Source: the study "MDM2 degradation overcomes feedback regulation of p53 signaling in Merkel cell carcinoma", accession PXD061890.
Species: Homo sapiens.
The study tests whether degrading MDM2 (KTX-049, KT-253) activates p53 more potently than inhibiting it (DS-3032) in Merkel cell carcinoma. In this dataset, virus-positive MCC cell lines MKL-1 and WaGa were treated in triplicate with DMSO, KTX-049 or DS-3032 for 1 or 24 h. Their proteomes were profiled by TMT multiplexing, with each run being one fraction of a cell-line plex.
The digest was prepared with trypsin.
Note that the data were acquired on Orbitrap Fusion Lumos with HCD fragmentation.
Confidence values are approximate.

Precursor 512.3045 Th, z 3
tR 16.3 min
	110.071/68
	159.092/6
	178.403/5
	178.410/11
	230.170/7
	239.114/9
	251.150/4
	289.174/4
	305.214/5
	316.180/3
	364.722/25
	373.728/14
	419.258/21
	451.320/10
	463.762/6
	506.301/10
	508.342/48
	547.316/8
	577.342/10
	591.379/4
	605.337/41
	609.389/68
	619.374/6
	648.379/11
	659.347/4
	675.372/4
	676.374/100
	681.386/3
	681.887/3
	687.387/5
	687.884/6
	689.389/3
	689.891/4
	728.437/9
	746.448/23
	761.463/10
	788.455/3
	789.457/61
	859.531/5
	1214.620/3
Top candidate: [+304.2071]-NWAIHTGK[+304.2071] (prob. 99%)
Modifications: a TMTpro tag on the N-terminus and a TMTpro tag on K8 | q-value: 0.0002 | Source protein: Interferon regulatory factor 2 (IRF2, P14316) | Protein positions: 57-64 | Protein's organism: Homo sapiens
Matched peaks: y1 at 451.320; y2 at 508.342; y3 at 609.389; y4 at 746.448; y4++ at 373.728; y5 at 859.531; b1 at 419.258; b2 at 605.337; b3 at 676.374; b4 at 789.457; b5++ at 463.762; y3-H2O at 591.379; y4-H2O at 728.437; y4-H2O++ at 364.722; b3-NH3 at 659.347; a2 at 577.342; a3 at 648.379; a4 at 761.463; prec-H2O+++ at 506.301; HT internal at 239.114; IH internal at 251.150; immonium H at 110.071; immonium W at 159.092; whole tag at 305.214